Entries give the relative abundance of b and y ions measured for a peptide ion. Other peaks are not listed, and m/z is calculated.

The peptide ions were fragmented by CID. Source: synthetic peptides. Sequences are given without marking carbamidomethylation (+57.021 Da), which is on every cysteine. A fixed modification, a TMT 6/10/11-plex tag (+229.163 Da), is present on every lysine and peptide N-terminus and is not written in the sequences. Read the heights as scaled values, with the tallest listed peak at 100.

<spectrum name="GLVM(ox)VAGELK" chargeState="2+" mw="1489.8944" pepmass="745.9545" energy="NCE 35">
<mz_array>287.192 373.734 376.276 400.276 489.360 499.344 546.320 602.862 618.402 646.380 675.424 816.485 845.529 873.507 992.565 1002.549 1091.633 1115.633 1204.717</mz_array>
<intensity_array>17.00 3.00 91.99 62.01 100.00 87.99 8.00 1.00 26.00 56.98 99.02 43.99 66.99 8.00 43.99 66.99 33.01 39.99 10.00</intensity_array>
<ion>"b1+" "y5++" "y1+" "b2+" "y2+" "b3+" "y8++" "y9++" "y3+" "b4+" "y4+" "b6+" "y6+" "b7+" "y7+" "b8+" "y8+" "b9+" "y9+"</ion>
</spectrum>

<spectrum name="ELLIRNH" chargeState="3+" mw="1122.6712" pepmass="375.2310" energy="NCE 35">
<mz_array>156.077 270.120 326.698 359.213 383.240 426.221 427.787 472.297 484.808 539.305 585.381 652.389 698.465</mz_array>
<intensity_array>22.00 13.00 5.00 18.99 6.00 23.00 32.01 47.00 100.00 31.01 26.00 2.00 2.00</intensity_array>
<ion>"y1+" "y2+" "y5++" "b1+" "y6++" "y3+" "b5++" "b2+" "b6++" "y4+" "b3+" "y5+" "b4+"</ion>
</spectrum>

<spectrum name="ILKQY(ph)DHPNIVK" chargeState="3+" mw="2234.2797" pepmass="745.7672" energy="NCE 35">
<mz_array>343.254 376.276 400.266 407.302 456.338 468.795 471.331 475.344 588.428 592.846 647.823 650.359 702.471 718.889 767.415 799.524 813.596 824.437 880.979 890.482 930.513 936.583 947.024 1299.711 1436.770</mz_array>
<intensity_array>4.00 9.00 4.00 2.00 3.00 5.00 2.00 10.00 7.00 3.00 1.00 74.02 10.00 100.00 1.00 37.01 2.00 5.00 7.00 5.00 6.00 21.00 5.00 5.00 2.00</intensity_array>
<ion>"b1+" "y1+" "y5++" "b3++" "b2+" "y6++" "b4++" "y2+" "y3+" "b5++" "y8++" "b6++" "y4+" "b7++" "b8++" "y5+" "b3+" "b9++" "b10++" "y10++" "b11++" "y6+" "y11++" "b6+" "b7+"</ion>
</spectrum>

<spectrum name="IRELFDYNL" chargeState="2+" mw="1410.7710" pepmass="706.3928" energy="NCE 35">
<mz_array>343.254 444.779 499.355 502.292 524.235 583.824 628.398 640.845 741.482 888.550 1003.577 1069.531 1166.641</mz_array>
<intensity_array>4.00 4.00 2.00 100.00 33.01 20.00 6.00 58.98 2.00 2.00 7.00 7.00 5.00</intensity_array>
<ion>"b1+" "b5++" "b2+" "b6++" "y4+" "b7++" "b3+" "b8++" "b4+" "b5+" "b6+" "y8+" "b7+"</ion>
</spectrum>

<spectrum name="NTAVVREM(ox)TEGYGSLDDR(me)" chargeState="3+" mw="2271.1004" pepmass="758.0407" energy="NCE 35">
<mz_array>304.162 344.213 419.188 435.772 445.261 500.293 516.298 532.273 573.811 615.366 619.305 624.334 676.326 688.856 701.793 714.435 717.366 798.898 827.409 829.378 839.389 870.536 896.411 914.431 927.467 964.955 984.980 1025.453 1042.494 1126.501</mz_array>
<intensity_array>30.00 2.00 1.00 3.00 2.00 3.00 3.00 1.00 2.00 6.00 2.00 3.00 5.00 6.00 2.00 9.00 5.00 3.00 3.00 1.00 5.00 3.00 11.00 2.00 3.00 2.00 100.00 7.00 34.01 2.00</intensity_array>
<ion>"y2+" "b1+" "y3+" "b6++" "b2+" "b7++" "b3+" "y4+" "b8++" "b4+" "y5+" "b9++" "y6+" "b10++" "y12++" "b5+" "b11++" "b12++" "b13++" "y14++" "y7+" "b6+" "y8+" "y16++" "b15++" "y17++" "b16++" "y9+" "b17++" "y10+"</ion>
</spectrum>

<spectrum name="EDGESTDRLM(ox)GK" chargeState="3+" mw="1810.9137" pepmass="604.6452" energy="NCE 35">
<mz_array>425.263 433.297 474.240 560.259 576.816 660.304 669.848 727.361 963.410 964.545</mz_array>
<intensity_array>79.98 39.99 100.00 79.98 20.00 60.01 60.01 20.00 60.01 20.00</intensity_array>
<ion>"y5++" "y2+" "b2+" "b8++" "y8++" "b4+" "y10++" "y11++" "b7+" "y6+"</ion>
</spectrum>

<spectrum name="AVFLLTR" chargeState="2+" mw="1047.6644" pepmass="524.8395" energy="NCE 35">
<mz_array>175.119 276.167 301.207 389.251 400.276 502.335 547.344 649.403 660.428 748.472 773.512 874.560</mz_array>
<intensity_array>27.00 6.00 25.00 8.00 28.00 12.00 40.99 30.00 100.00 43.99 91.99 48.00</intensity_array>
<ion>"y1+" "y2+" "b1+" "y3+" "b2+" "y4+" "b3+" "y5+" "b4+" "y6+" "b5+" "b6+"</ion>
</spectrum>

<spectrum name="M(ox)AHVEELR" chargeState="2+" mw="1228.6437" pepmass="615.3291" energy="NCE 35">
<mz_array>175.119 273.648 288.203 377.206 407.210 417.246 427.230 448.243 471.731 528.273 546.288 585.302 645.357 684.370 782.416 813.413 853.453 942.455 1055.539</mz_array>
<intensity_array>7.00 1.00 100.00 10.00 3.00 25.00 2.00 5.00 18.99 26.00 8.00 25.00 4.00 7.00 10.00 20.00 18.01 79.00 24.00</intensity_array>
<ion>"y1+" "y4++" "y2+" "b1+" "b5++" "y3+" "y7++" "b2+" "b6++" "b7++" "y4+" "b3+" "y5+" "b4+" "y6+" "b5+" "y7+" "b6+" "b7+"</ion>
</spectrum>

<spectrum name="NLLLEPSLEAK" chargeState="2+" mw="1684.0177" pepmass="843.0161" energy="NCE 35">
<mz_array>344.213 376.276 447.313 457.297 570.381 576.355 683.465 689.440 776.472 812.508 873.524 909.561 996.593 1002.567 1109.677 1115.651 1228.735 1238.719 1309.756 1341.819</mz_array>
<intensity_array>13.00 7.00 15.00 23.00 37.99 6.00 34.01 3.00 4.00 85.99 100.00 1.00 2.00 30.00 3.00 34.01 18.99 11.00 4.00 8.00</intensity_array>
<ion>"b1+" "y1+" "y2+" "b2+" "b3+" "y3+" "b4+" "y4+" "y5+" "b5+" "y6+" "b6+" "b7+" "y7+" "b8+" "y8+" "y9+" "b9+" "b10+" "y10+"</ion>
</spectrum>

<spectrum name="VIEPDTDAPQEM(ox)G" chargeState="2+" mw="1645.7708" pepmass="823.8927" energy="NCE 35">
<mz_array>329.239 352.117 442.323 571.365 577.229 648.266 763.293 783.445 864.340 884.493 999.520 1070.557 1076.420 1205.463 1295.668 1318.547 1424.711</mz_array>
<intensity_array>2.00 2.00 8.00 21.00 70.02 10.00 2.00 4.00 2.00 4.00 11.00 100.00 15.00 7.00 4.00 2.00 6.00</intensity_array>
<ion>"b1+" "y3+" "b2+" "b3+" "y5+" "y6+" "y7+" "b5+" "y8+" "b6+" "b7+" "b8+" "y10+" "y11+" "b10+" "y12+" "b11+"</ion>
</spectrum>